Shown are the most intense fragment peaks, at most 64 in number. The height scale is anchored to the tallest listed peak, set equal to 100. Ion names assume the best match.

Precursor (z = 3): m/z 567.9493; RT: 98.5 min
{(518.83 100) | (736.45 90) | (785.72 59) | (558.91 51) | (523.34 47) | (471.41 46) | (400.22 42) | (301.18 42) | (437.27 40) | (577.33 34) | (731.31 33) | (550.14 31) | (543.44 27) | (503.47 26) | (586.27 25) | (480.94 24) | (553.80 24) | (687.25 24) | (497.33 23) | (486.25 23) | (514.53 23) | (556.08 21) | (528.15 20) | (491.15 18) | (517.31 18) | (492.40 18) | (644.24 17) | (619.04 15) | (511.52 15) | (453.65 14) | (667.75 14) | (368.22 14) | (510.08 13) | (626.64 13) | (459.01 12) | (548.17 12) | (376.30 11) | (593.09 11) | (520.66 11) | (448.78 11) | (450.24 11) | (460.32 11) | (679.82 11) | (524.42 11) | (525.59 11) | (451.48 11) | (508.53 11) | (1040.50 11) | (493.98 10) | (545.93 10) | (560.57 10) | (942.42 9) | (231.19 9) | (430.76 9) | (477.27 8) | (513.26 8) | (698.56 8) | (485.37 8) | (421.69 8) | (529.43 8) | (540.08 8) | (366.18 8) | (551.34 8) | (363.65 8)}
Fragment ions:
* 231.19 = y2
* 366.18 = y6^2
* 368.22 = y3
* 421.69 = b6^2 or y7-H2O^2
* 430.76 = y7^2
* 437.27 = b7-H3PO4^2
* 480.94 = b8-H3PO4^2
* 486.25 = b7^2
* 513.26 = y4-H2O
* 517.31 = b3
* 577.33 = b9-H2O^2
* 586.27 = b9^2
* 619.04 = b10-H3PO4^2
* 644.24 = y5
* 667.75 = b10^2
* 687.25 = b11-H3PO4^2 or b5-H3PO4
* 731.31 = y6
* 736.45 = b11^2
* 785.72 = b12^2
First choice: (+229.16)-SLST(+79.97)SGESLYHVL
Confidence: tentative, 40%
Alternative assignments: (+229.16)-SLSTS(+79.97)GESLYHVL (speculative, 35%); (+229.16)-SLS(+79.97)TSGESLYHVL (speculative, 10%); (+229.16)-S(+79.97)LSTSGESLYHVL (speculative, 10%)
From protein: DnaJ homolog subfamily C member 5 (DNAJC5, Q9H3Z4)

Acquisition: The analysed material came from Homo sapiens. Sample details: strain: HEK293T; material: cells; extract: phosphopeptide enrichment (Fe-NTA); fraction: 1. Enzyme used for proteolysis: trypsin. Spectra from Orbitrap Fusion Lumos, fragmentation method CID. Fragment m/z values are accurate only to about 0.5.